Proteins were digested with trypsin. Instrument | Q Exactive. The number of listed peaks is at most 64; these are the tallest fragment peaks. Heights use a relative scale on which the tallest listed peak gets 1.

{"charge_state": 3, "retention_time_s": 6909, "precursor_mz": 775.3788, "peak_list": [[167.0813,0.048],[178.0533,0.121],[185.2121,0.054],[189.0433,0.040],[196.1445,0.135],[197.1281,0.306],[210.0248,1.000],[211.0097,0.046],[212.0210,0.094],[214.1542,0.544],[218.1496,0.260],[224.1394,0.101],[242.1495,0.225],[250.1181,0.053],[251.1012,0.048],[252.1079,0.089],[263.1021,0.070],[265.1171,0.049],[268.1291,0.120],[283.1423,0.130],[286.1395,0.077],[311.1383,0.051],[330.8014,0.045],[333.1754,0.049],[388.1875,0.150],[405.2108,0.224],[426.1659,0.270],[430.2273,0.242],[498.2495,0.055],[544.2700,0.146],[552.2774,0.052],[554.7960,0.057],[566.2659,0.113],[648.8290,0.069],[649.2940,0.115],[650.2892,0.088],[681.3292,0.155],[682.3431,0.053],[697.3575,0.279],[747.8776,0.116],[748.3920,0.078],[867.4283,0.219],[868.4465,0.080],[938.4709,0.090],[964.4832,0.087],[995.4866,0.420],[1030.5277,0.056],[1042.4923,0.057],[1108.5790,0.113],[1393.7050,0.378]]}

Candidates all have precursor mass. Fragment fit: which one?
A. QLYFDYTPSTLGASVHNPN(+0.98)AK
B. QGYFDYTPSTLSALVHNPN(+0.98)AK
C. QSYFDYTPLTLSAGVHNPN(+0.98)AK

Option A.

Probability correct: 99%
Ions assigned: y2 = 218.1496 | y3 = 333.1754 | y4 = 430.2273 | y5 = 544.2700 | y6 = 681.3292 | y8 = 867.4283 | y9 = 938.4709 | y10 = 995.4866 | y10²⁺ = 498.2495 | y11 = 1108.5790 | y11²⁺ = 554.7960 | y13²⁺ = 648.8290 | y14 = 1393.7050 | y14²⁺ = 697.3575 | y15²⁺ = 747.8776 | b2 = 242.1495 | b3 = 405.2108 | b4 = 552.2774 | b2-H2O = 224.1394 | b3-NH3 = 388.1875 | b5-H2O = 649.2940 | a2 = 214.1542 | int. HN = 252.1079 | int. FD = 263.1021 | int. YT = 265.1171 | int. TPS-H2O = 268.1291 | int. YF-CO = 283.1423 | int. TPS = 286.1395 | int. YF = 311.1383 | int. YFD = 426.1659